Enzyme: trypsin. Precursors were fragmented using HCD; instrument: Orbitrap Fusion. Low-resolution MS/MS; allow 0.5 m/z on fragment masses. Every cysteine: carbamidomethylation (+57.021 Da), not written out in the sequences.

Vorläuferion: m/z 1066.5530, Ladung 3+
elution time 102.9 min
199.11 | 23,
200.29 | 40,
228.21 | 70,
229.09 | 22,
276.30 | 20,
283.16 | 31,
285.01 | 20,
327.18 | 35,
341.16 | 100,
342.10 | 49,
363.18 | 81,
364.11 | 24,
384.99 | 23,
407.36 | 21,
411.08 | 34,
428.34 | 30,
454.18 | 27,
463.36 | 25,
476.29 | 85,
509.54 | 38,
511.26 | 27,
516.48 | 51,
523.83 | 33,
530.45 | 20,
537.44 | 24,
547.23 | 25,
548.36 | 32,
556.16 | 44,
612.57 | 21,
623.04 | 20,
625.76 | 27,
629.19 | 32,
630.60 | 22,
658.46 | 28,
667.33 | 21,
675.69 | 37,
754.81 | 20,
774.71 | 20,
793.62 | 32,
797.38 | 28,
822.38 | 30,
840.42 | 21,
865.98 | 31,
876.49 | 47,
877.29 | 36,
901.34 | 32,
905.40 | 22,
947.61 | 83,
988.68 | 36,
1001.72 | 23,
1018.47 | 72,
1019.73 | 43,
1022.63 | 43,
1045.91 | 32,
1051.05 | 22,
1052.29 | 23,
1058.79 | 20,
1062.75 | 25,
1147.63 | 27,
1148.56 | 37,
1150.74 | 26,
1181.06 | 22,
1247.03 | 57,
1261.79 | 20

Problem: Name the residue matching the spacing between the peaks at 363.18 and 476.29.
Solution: Observed 113.11, residue mass 113.08, matched to leucine or isoleucine (L/I).

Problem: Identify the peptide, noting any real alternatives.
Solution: NLINVLDTGAANLTNADLNLEAANSQALSTR
Confidence in the match: secure

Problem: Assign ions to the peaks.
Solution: 276.30 y2+, 363.18 y3+, 476.29 y4+, 547.23 y5+, 675.69 y6+, 876.49 y8+, 947.61 y9+, 1018.47 y10+, 1147.63 y11+, 1001.72 y19++, 1058.79 y20++, 228.21 b2+, 341.16 b3+, 667.33 b6+, 658.46 y6-NH3+, 537.44 b5-NH3+, 200.29 a2+, 364.11 y3+ iso1

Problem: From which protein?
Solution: Flagellin (BK022_22725, A0A1S1NW40), residues 346 to 376 (other genes whose proteins hold it: 2).

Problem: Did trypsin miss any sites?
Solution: Zero.

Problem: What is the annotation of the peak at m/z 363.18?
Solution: That peak, m/z 363.18, is y3+: the last 3 residues (STR), charge 1+.